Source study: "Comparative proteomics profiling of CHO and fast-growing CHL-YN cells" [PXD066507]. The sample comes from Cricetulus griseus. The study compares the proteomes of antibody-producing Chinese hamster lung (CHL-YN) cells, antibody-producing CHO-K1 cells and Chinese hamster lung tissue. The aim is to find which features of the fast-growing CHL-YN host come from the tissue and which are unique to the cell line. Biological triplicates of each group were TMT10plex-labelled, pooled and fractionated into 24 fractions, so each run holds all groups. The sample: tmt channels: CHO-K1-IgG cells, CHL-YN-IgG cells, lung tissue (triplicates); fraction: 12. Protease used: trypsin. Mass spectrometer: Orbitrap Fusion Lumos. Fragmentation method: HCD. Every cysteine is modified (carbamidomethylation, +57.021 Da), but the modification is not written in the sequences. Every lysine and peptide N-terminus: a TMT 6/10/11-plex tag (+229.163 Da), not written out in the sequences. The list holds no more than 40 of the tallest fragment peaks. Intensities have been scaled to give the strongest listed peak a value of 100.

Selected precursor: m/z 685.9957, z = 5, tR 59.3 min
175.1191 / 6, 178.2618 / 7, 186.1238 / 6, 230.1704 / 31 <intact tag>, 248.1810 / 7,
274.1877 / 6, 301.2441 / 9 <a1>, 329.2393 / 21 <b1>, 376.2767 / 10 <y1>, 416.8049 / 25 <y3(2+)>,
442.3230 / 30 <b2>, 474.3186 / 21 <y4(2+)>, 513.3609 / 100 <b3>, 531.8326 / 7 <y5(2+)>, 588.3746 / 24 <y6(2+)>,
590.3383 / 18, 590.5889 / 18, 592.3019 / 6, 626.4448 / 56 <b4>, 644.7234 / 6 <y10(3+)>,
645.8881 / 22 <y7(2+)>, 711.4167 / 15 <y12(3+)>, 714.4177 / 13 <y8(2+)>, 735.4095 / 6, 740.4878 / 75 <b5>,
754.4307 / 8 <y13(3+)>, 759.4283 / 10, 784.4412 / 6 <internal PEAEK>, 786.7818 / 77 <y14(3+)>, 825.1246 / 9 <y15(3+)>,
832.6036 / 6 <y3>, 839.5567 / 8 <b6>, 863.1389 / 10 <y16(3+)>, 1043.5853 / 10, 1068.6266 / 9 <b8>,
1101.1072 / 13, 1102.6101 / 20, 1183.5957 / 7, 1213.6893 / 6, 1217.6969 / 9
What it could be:
1. VIAINVNDPEAEKFHDIDDVKK [99%]
Modifications: only the fixed ones
Molecular formula: C143[13C]16H257N33[15N]4O45
Calculated mass: 3424.9377 Da
Matched intensity: 79%
Cleavages seen: 18 of 21
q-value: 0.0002
Protein: inorganic diphosphatase (LOC100756805, A0A8C2M1F1)
Location: 199-220
Order not shown by the fragments: A11-E12, K13-F14, V20-K21